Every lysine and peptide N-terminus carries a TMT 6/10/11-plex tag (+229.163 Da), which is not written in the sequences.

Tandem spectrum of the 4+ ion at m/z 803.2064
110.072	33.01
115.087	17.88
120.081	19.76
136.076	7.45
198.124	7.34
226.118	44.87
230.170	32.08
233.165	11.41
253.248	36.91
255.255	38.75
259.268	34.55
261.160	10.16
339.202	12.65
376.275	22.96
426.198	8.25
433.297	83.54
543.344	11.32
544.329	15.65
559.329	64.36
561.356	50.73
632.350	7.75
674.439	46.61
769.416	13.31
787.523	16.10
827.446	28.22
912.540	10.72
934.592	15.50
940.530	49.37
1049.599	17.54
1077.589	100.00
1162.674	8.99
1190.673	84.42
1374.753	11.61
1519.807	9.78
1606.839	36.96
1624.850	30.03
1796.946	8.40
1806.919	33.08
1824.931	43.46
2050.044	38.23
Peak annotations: y1 +K at 376.275; y2 +G at 433.297; y3 +Q at 561.356; y4 +I at 674.439; y5 +I at 787.523; y6 +F at 934.592; b3 +TID at 559.329; b6 +PNG at 827.446; b7 +L at 940.530; b8 +H at 1077.589; b9 +L at 1190.673; b11 +PS at 1374.753; b12^2 +Y at 769.416; b13 +S at 1624.850; b15 +P[Oxidation]S at 1824.931; b17 +PQ at 2050.044; y3-18 at 543.344; y3-17 at 544.329; b12-18 at 1519.807; b13-18 at 1606.839; b15-18 at 1806.919; a7 at 912.540; a8 at 1049.599; a9 at 1162.674; a15 at 1796.946; PQ-28 internal at 198.124; PQ internal at 226.118; IF-28 internal at 233.165; IF internal at 261.160; PQL internal at 339.202; P[Oxidation]SPQ internal at 426.198; PNGLHL internal at 632.350; immonium H at 110.072; immonium F at 120.081; immonium Y at 136.076; tag ion at 230.170
Top hit: TIDPNGLHLPSYSP[Oxidation]SPQLIFIIQGK
ID confidence: leaning
Also possible: TIDPNGLHLPSYSPSP[Oxidation]QLIFIIQGK, doubtful
Measured neutral mass: 3208.796 Da

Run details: The sample was sourced from Lathyrus oleraceus subsp. oleraceus. Conditions of this sample: material: seed protein isolate. The protein sample was treated with trypsin for digestion. Instrument used: Q Exactive.